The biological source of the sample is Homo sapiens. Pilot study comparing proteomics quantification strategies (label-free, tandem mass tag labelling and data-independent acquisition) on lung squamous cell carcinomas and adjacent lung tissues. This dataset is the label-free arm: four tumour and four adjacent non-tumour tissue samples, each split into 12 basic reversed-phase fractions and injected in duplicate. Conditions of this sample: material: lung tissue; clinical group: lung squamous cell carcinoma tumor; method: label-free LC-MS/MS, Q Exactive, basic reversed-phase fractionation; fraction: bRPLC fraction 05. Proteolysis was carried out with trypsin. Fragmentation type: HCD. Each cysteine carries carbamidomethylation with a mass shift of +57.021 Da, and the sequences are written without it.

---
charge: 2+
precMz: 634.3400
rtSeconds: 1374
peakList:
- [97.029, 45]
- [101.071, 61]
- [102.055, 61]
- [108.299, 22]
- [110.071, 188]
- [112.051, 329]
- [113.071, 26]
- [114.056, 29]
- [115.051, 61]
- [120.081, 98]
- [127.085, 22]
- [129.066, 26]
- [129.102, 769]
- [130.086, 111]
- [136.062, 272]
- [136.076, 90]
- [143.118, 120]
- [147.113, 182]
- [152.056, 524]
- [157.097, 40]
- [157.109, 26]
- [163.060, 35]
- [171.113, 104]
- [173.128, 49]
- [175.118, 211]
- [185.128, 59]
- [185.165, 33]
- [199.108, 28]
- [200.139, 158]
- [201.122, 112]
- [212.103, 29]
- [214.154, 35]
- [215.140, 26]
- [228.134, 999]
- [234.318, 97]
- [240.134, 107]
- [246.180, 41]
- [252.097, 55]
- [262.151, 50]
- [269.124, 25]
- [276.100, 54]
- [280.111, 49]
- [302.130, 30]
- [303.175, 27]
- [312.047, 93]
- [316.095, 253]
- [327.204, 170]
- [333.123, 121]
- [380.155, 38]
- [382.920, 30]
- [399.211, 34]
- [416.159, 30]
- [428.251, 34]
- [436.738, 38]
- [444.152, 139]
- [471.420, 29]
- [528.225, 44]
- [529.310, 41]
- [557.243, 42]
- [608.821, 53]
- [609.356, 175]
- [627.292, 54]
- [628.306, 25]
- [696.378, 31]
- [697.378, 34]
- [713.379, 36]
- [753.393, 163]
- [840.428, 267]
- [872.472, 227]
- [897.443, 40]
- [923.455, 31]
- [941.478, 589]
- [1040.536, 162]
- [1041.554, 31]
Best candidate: [+43.0058]-ALVTSGSPLHSR
Certainty: secure, 99%
Modified residues: carbamylation on the N-terminus
Molecular formula: C53H90N18O18
Precursor mass error: -2.1 ppm
Protein: WD repeat- and FYVE domain-containing protein 4 (WDFY4, Q6ZS81)
Peak assignments: immonium H at 110.071, b1 at 115.051, y1-H2O at 157.109, y1 at 175.118, a2 at 200.139, b2 at 228.134, y2 at 262.151, b3 at 327.204, y3 at 399.211, b4 at 428.251, y5 at 609.356, y6 at 696.378, y7 at 753.393, y8 at 840.428, y9-H2O at 923.455, y9 at 941.478, y10 at 1040.536